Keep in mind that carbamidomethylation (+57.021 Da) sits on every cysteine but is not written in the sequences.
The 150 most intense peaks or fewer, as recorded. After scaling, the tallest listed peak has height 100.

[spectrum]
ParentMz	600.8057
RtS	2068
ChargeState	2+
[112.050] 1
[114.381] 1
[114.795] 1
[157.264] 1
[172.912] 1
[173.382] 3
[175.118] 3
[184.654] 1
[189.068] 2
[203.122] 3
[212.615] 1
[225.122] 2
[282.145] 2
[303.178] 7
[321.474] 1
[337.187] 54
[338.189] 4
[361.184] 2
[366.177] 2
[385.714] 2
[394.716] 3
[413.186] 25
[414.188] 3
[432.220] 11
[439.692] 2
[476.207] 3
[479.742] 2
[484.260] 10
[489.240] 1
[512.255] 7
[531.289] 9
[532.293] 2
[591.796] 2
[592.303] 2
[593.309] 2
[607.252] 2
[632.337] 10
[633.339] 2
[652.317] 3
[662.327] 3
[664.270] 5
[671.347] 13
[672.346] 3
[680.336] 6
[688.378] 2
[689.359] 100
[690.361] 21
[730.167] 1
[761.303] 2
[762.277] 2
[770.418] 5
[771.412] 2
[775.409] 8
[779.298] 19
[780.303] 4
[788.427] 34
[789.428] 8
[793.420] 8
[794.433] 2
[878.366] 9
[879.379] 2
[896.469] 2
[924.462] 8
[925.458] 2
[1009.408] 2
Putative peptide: (pyro)-QLGMVGTVEQR [firm, 99%]
Mods: cyclisation to pyroglutamate on the N-terminus | Calculated monoisotopic mass: 1199.5969 Da | Precursor mass error: -0.0 ppm | Intensity explained: 62% | Bonds covered: 9 of 10 | Source protein: Transcriptional regulator YqjI (yqjI, A0A0D8FT50) | Taxon: Ferrimicrobium acidiphilum | Residues the ladder does not order: Q1-L2
Fragment annotation: y1+ = 175.118 | int GM = 189.068 | b2+ = 225.122 | b3+ = 282.145 | y2+ = 303.178 | y7-H2O++ = 385.714 | y7++ = 394.716 | b4+ = 413.186 | b4+ isotope = 414.188 | y3+ = 432.220 | y9-H2O++ = 479.742 | a5+ = 484.260 | b5+ = 512.255 | y4+ = 531.289 | y4+ isotope = 532.293 | parent-H2O++ = 591.796 | y5+ = 632.337 | y5+ isotope = 633.339 | b7-H2O+ = 652.317 | y6-H2O+ = 671.347 | y6-H2O+ isotope = 672.346 | y6+ = 689.359 | y6+ isotope = 690.361 | y7-H2O+ = 770.418 | y7+ = 788.427 | y7+ isotope = 789.428

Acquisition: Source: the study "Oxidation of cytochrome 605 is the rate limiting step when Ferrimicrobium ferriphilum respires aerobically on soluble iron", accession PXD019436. This sample is of Ferrimicrobium acidiphilum DSM 19497 origin. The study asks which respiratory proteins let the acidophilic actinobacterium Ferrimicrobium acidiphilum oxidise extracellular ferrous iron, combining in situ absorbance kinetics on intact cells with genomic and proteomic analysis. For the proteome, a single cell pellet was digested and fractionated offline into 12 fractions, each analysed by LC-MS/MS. The sample: strain: DSM 19497; material: cells. Enzymatic digestion was performed using trypsin. MS instrument: Orbitrap Fusion | fragmentation: HCD.